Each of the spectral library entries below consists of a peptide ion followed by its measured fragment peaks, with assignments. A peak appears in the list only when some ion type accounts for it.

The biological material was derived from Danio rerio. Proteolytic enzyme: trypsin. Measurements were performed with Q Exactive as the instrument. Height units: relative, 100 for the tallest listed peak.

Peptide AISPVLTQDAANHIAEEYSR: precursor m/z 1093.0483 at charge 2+
157.098;7 internal-SP-28,
157.133;17 a2,
169.134;30 internal-PV-28,
175.119;18 y1,
185.092;12 internal-SP,
185.129;20 b2,
197.129;32 internal-PV,
244.091;10 internal-QD,
262.152;12 y2,
272.160;20 b3,
284.161;34 internal-SPV,
310.212;26 internal-PVL,
397.245;18 internal-ISPV,
411.257;8 internal-PVLT,
425.214;29 y3,
468.281;31 b5,
554.255;45 y4,
581.368;11 b6,
683.305;12 y5,
754.336;72 y6,
794.353;12 y14-17^2,
802.872;15 y14^2,
803.371;26 y14^2 isotope,
849.413;9 y7-18,
850.401;10 y7-17,
859.409;31 y15^2,
867.423;31 y7,
900.428;11 y16-17^2,
925.493;9 b9,
948.963;32 y17-17^2,
957.464;60 y17^2,
992.461;12 y18-17^2,
1000.992;35 y18^2,
1004.476;47 y8,
1084.523;19 precursor-17^2,
1118.521;48 y9,
1189.560;34 y10,
1243.585;12 y11-17,
1260.591;64 y11,
1318.665;13 b13,
1357.610;11 y12-18,
1375.625;66 y12,
1486.660;24 y13-17,
1503.680;60 y13,
1604.738;100 y14,
1717.814;38 y15
Probability correct: 99%